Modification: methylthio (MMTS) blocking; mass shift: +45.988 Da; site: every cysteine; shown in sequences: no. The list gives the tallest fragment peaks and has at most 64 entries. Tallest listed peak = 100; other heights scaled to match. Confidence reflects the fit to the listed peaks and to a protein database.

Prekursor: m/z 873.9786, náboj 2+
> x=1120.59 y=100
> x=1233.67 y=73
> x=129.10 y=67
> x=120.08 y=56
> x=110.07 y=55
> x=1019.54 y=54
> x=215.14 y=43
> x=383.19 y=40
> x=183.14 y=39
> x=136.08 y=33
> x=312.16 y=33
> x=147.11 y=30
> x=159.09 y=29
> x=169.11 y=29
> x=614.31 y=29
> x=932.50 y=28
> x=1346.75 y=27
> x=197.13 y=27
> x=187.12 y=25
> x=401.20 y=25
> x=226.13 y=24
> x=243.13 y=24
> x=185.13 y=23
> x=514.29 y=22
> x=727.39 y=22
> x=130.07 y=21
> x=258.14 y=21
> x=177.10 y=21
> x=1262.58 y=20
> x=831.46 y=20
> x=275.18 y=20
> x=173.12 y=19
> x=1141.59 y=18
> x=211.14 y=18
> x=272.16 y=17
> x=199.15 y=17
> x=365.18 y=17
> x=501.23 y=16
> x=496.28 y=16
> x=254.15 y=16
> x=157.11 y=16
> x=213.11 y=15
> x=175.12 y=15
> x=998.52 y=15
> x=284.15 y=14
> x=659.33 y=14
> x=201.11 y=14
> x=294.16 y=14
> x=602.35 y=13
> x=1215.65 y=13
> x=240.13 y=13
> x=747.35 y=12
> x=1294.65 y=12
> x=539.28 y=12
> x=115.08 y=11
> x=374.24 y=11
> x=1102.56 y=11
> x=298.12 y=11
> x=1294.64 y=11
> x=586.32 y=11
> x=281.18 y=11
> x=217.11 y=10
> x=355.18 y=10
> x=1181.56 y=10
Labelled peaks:
y1 +K	147.11
y3 +VQ	374.24
y5 +DL	602.35
y7 +TQ	831.46
y8 +T	932.50
y9 +S	1019.54
y10 +T	1120.59
y11 +L	1233.67
y12 +L	1346.75
b2 +EL	243.13
b4 +SA	401.20
b5 +L	514.29
y11-18	1215.65
b3-18	312.16
b4-18	383.19
b5-18	496.28
a2	215.14
internal-LSA	272.16
Putative peptide: ELSALLTSTTQDLVQK (confidence 99%)
Calculated monoisotopic mass: 1745.9411 Da; Mass error: +0.9 ppm; Share of listed intensity explained: 38%; Bond coverage: 10 of 15; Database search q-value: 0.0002; Neutral mass: 1745.943 Da; Residues whose order the peaks leave open: E1-L2, S3-A4, T10-Q11, D12-L13, V14-Q15

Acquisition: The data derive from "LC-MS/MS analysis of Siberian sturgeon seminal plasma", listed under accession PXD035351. Sample source (organism): Acipenser baerii. Enzymatic digestion was performed using trypsin. For these measurements the instrument was Orbitrap Exploris 480.